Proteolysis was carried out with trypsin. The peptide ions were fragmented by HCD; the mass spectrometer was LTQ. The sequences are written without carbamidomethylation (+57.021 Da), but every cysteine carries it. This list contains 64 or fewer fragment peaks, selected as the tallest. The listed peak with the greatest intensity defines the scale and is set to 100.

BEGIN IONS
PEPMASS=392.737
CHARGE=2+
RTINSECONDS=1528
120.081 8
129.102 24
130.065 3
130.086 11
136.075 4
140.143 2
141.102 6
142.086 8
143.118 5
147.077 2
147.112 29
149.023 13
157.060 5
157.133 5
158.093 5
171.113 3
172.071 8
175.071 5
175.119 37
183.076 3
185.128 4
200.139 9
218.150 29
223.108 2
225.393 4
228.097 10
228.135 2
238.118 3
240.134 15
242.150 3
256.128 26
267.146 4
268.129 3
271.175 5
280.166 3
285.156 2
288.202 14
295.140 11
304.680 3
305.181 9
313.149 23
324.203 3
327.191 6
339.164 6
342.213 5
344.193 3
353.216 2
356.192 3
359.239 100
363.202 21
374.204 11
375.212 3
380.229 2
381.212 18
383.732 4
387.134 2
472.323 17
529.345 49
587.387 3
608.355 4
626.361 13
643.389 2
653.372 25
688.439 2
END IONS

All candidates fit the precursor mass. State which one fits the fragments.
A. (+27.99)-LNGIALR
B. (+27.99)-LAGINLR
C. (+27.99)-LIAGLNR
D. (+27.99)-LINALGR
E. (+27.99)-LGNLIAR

A fits best. How many b and y ions match? 9 for A, 4 for B, 3 for C, 3 for D and 6 for E.

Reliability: 0.90
Assigned peaks:
m/z 142.086: b1
m/z 143.118: internal GI-CO
m/z 157.133: internal IA-CO
m/z 158.093: y1-NH3
m/z 171.113: internal GI
m/z 172.071: internal NG
m/z 175.119: y1
m/z 185.128: internal IA
m/z 228.135: a2
m/z 238.118: b2-H2O
m/z 242.150: internal GIA
m/z 256.128: b2
m/z 271.175: y2-NH3
m/z 285.156: a3
m/z 288.202: y2
m/z 295.140: b3-H2O
m/z 313.149: b3
m/z 342.213: y3-NH3
m/z 356.192: internal NGIA
m/z 359.239: y3
m/z 383.732: prec-H2O++
m/z 472.323: y4
m/z 529.345: y5
m/z 626.361: y6-NH3
m/z 643.389: y6